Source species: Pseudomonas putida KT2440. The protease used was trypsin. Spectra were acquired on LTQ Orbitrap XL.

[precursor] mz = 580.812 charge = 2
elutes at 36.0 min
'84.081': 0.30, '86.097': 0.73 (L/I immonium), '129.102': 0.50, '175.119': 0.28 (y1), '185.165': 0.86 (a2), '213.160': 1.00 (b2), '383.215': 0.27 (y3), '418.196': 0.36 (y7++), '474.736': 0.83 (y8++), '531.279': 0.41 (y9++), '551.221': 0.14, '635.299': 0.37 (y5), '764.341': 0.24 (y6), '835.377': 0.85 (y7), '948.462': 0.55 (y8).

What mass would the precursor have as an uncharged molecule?
The value is 1159.609 Da, the product of (m/z − 1.00728) and 2.

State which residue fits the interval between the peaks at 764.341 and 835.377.
The spacing of 71.036 matches alanine (A), whose residue mass is 71.037.

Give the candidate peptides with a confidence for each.
VLIAEHDHAR (confidence 0.99)

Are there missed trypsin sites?
None present.

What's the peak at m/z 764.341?
The peak at m/z 764.341 is the ion y6, which here means the last 6 residues (EHDHAR), charge 1+.

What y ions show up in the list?
y1, y3, y5, y6, y7, y8 and y9.

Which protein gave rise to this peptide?
D-isomer specific 2-hydroxyacid dehydrogenase family protein (PP_4589, Q88E77), residues 3 to 12.